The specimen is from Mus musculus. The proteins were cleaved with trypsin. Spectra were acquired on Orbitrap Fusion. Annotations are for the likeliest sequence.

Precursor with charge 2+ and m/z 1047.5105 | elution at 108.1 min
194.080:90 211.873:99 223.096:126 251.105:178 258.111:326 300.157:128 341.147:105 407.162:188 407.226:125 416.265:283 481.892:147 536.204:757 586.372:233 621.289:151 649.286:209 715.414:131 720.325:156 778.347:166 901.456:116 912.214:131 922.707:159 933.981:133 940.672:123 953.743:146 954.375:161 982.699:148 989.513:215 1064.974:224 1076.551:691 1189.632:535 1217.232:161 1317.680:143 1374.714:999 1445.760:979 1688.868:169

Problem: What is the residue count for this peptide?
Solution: Residues: 18.

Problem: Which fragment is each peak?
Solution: 416.27 is y3, 586.37 is y5, 715.41 is y6, 989.51 is y8, 1076.55 is y9, 1189.63 is y10, 1317.68 is y11, 1374.71 is y12, 1445.76 is y13, 407.16 is b3, 536.20 is b4, 649.29 is b5, 720.33 is b6, 251.11 is a2, 621.29 is a5, 258.11 is internal-QE, 300.16 is internal-EAV

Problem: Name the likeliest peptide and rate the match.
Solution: DYQEIAGQLSC[+58.0055]LEAVLQR
Est. probability: 0.99